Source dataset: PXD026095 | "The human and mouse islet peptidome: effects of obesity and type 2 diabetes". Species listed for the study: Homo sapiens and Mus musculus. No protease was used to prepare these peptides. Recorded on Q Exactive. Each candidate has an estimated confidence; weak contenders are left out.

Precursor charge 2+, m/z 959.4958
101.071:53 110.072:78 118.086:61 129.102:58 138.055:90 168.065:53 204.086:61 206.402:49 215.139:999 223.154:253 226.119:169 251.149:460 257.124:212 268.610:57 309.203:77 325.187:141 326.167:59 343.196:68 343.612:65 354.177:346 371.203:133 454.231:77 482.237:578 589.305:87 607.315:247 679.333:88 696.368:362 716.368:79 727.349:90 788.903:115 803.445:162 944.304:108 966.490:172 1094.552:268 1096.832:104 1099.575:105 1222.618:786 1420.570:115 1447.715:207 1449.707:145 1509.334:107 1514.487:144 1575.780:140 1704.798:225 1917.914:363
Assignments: Q immonium at 101.071, H immonium at 110.072, y1 at 118.086, y2 at 215.139, a2 at 223.154, internal QP at 226.119, b2 at 251.149, internal QQ at 257.124, y3-H2O at 325.187, y3-NH3 at 326.167, y3 at 343.196, internal QQP at 354.177, y4-NH3 at 454.231, b6-H2O at 589.305, b6 at 607.315, y6-NH3 at 679.333, y6 at 696.368, b8 at 803.445, b9 at 966.490, b10 at 1094.552, b11 at 1222.618, b13 at 1447.715, b14 at 1575.780
Proposed peptide: HIPTSAPVYQQPQQQPV (99%)
Error: +1.3 ppm
Share of listed intensity explained: 65%
Backbone bonds with an ion: 10 of 16
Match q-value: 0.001
Protein match: LIM and SH3 domain protein 1 (LASP1, Q14847)
Position in protein: 163-179
Neutral mass: 1916.977 Da
Order taken from the database: H1-I2, P3-A6, P7-V8, P12-Q13